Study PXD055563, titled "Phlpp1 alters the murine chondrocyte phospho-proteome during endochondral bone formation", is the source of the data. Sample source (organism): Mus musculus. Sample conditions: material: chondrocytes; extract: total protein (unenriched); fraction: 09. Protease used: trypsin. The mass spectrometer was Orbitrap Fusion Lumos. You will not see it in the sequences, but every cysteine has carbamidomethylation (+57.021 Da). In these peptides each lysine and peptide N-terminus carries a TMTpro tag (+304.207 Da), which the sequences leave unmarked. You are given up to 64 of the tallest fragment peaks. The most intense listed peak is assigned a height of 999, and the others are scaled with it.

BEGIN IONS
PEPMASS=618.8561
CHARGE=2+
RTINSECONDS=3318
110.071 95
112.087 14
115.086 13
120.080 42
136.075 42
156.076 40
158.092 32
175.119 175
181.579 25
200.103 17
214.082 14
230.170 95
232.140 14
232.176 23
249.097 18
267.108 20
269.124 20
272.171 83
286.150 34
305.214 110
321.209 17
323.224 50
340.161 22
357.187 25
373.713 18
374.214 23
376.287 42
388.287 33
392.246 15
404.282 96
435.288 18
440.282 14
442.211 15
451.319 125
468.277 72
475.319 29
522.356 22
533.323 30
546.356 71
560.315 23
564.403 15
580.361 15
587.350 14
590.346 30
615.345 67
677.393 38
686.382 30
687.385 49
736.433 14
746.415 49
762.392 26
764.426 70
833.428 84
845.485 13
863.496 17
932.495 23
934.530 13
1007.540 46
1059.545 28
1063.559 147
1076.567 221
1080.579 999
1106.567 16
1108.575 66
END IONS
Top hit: VAAMSVAQR, confident
Modifications: only the fixed ones | Chemical formula: C46[13C]7H94N14[15N]2O15S | Monoisotopic mass: 1235.6981 Da | Mass error: -0.4 ppm | Explained intensity: 26% | Bonds covered: 8 of 8 | Protein match: ATP-dependent RNA helicase DHX15 (Dhx15, O35286) | Protein positions: 196-204 | Taxon: Mus musculus | Observed mass: 1235.698 Da | Stretches of unproven order: none
Assignments:
  112.09 immonium R-NH3
  158.09 y1-NH3
  175.12 y1
  286.15 y2-NH3
  305.21 cleaved tag
  357.19 y3-NH3
  374.21 y3
  376.29 a1
  404.28 b1
  475.32 b2
  546.36 b3
  560.32 y5
  677.39 b4
  736.43 a5
  746.42 b5-H2O
  762.39 y7
  764.43 b5
  833.43 y8
  845.49 b6-H2O
  863.50 b6
  934.53 b7